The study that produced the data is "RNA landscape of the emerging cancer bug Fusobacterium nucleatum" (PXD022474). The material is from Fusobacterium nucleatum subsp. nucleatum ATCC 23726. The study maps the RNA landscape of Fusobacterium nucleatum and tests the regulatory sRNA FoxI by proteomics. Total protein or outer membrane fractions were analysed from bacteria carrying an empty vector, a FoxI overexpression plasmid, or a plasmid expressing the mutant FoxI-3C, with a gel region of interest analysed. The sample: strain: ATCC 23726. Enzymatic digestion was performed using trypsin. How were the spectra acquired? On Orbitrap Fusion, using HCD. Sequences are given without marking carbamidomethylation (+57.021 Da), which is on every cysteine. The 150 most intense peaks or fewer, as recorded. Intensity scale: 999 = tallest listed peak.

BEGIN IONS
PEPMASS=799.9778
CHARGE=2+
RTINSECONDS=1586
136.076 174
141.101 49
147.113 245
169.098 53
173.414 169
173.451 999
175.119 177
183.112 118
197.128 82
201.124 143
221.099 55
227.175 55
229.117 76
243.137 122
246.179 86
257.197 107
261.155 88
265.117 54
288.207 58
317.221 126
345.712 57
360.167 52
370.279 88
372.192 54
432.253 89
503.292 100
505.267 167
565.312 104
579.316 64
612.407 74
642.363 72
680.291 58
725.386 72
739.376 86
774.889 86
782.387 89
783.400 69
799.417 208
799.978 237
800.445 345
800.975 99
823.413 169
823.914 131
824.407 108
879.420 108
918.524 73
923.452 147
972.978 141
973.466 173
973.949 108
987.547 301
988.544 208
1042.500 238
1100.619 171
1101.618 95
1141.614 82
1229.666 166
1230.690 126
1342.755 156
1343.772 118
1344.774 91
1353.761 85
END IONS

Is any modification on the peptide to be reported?
No, there is none to report.

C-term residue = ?
K, lysine.

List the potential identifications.
KKLEIGVNTLADAVK
ID confidence: very high, 99%

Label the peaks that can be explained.
987.547 -> y10, 147.113 -> y1, 799.978 -> precursor++, 988.544 -> y10 M+1, 1100.619 -> y11, 1229.666 -> y12, 1342.755 -> y13, 317.221 -> y3, 257.197 -> b2, 503.292 -> y5, 1101.618 -> y11 M+1, 432.253 -> y4, 370.279 -> b3, 246.179 -> y2, 1353.761 -> b13, 612.407 -> b5

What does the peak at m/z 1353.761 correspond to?
m/z: 1353.761 | Ion: b13 | Description: the first 13 residues (KKLEIGVNTLADA), charge 1+

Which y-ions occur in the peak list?
y1, y2, y3, y4, y5, y10, y11, y12 and y13.

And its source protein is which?
Chaperonin GroEL (groEL, Q8R5X7), residues 13 to 27.

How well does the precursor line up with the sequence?
+0.5 ppm, based on a calculated m/z of 799.9774.